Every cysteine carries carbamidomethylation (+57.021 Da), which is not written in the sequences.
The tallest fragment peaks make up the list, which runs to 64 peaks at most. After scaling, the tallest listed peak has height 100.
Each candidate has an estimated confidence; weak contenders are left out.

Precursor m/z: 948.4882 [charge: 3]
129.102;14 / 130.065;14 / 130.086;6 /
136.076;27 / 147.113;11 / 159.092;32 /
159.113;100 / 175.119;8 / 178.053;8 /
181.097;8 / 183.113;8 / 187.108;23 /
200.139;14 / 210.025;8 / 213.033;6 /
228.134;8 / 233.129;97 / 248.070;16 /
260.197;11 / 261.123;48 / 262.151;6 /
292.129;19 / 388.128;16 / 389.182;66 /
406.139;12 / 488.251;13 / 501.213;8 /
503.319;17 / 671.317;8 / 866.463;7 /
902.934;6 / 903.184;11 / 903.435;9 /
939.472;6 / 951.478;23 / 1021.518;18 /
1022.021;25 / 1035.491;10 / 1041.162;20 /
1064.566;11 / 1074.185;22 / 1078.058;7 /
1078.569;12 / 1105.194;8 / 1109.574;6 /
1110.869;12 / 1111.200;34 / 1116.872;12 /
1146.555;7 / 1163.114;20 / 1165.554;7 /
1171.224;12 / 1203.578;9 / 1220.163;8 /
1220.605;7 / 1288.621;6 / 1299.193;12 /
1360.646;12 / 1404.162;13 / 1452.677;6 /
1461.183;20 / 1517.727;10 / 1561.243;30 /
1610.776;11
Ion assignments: y(1) +K at 147.113, y(2) +L at 260.197, y(5) +GSV at 503.319, y(9) at 951.478, y(10) +L at 1064.566, y(19)^2+ at 1021.518, y(20)^2+ +I at 1078.058, y(22)^2+ +GL at 1163.114, b(2) +SC at 248.070, b(4) +GT at 406.139, b(9) at 939.472, b(11) +AV at 1109.574, y(1)-18 at 129.102, y(1)-17 at 130.086, b(4)-18 at 388.128, b(5)-18 at 501.213, b(7)-18 at 671.317, y(19)^2+ 13C at 1022.021, y(20)^2+ 13C at 1078.569
Best hit: SCGTIGLIHAVANNQDKLGFEDGSVLK
Certainty: probable
Modified residues: only the fixed ones; Elemental formula: C122H199N35O41S; Monoisotopic mass: 2842.4283 Da; Intensity explained: 23%; Protein's organism: Homo sapiens; Observed mass: 2842.443 Da; Termini: one end was not made by the enzyme; Order not shown by the fragments: S1-C2, G3-T4, G6-L7, A10-V11, A12-K17, G19-D22, G23-V25

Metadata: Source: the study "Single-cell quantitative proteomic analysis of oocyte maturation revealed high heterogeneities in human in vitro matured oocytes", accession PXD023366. The biological source of the sample is Homo sapiens. Conditions of this sample: material: oocyte (single cell); time: metaphase II; treatment: in vitro maturation. The digestion used trypsin. Spectra from Q Exactive HF, fragmentation method HCD.